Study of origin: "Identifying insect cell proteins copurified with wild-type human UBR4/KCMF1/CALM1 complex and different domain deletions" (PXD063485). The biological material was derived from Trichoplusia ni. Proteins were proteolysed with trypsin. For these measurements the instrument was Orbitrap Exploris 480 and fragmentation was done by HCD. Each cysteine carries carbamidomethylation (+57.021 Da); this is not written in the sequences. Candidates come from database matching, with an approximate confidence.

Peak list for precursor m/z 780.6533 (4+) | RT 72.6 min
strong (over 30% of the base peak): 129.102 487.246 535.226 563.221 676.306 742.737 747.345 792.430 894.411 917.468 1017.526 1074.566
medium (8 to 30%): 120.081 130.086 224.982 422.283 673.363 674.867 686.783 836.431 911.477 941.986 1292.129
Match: [Gln->pyro-Glu]-QGGAEHLAFPPVVAGGPRATHIHYVANNQK [strong, 90%]
Formula: C140H211N43O39; Theoretical neutral mass: 3118.5849 Da; Share of listed intensity explained: 74%; Cleavages seen: 9 of 29; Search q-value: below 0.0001; Protein: Xaa-Pro aminopeptidase 3 (LOC113494580, A0A7E5VKQ5); Location: 289-318; Neutral mass: 3118.584 Da; Residues whose order the peaks leave open: Q1-H6, P10-V13, A14-H21, V25-K30
Identified fragments: F immonium = 120.081; y1-H2O = 129.102; y1-NH3 = 130.086; y8++ = 487.246; a6 = 535.226; b6 = 563.221; y6 = 673.363; b7 = 676.306; y21+++ = 742.737; b8 = 747.345; y7 = 836.431; b9 = 894.411; y17++ = 917.468; b21++ = 1017.526